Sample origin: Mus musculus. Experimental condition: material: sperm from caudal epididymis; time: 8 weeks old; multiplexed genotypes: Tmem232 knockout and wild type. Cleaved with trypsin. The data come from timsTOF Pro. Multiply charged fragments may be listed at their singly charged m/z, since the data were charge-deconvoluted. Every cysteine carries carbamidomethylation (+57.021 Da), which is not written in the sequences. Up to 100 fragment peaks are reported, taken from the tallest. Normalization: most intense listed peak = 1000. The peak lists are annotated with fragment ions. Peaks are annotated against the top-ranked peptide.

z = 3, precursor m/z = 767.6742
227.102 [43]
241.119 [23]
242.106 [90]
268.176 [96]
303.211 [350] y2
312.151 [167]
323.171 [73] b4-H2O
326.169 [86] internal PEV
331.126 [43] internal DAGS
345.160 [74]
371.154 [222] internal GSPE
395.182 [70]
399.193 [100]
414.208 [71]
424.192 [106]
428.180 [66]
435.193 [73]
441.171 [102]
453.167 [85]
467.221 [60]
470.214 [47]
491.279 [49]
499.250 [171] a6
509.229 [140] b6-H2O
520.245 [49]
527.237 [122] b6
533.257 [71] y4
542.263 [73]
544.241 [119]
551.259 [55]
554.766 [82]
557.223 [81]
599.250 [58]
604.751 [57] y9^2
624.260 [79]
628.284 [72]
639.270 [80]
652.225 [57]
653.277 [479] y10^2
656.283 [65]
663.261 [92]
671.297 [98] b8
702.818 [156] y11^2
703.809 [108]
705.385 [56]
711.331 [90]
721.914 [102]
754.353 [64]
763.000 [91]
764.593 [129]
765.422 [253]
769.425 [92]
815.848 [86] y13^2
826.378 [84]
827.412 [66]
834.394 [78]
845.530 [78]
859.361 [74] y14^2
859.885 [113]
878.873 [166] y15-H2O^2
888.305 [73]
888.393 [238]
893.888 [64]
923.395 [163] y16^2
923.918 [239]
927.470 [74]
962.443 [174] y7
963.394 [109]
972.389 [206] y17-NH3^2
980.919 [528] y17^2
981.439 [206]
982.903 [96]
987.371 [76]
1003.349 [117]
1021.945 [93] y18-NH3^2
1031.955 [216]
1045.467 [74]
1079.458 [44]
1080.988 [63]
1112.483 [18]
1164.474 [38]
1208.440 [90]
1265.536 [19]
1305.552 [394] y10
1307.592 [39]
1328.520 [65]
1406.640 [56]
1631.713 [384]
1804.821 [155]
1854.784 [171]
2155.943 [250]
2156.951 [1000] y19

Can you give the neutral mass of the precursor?
Computed: 2300.001 Da. Method: (m/z − 1.00728) × 3.

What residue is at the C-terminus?
Arginine (R)

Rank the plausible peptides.
GSPVDAGSPEVPMDYHEDDKR
Confidence: confident

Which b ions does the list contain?
b6 and b8.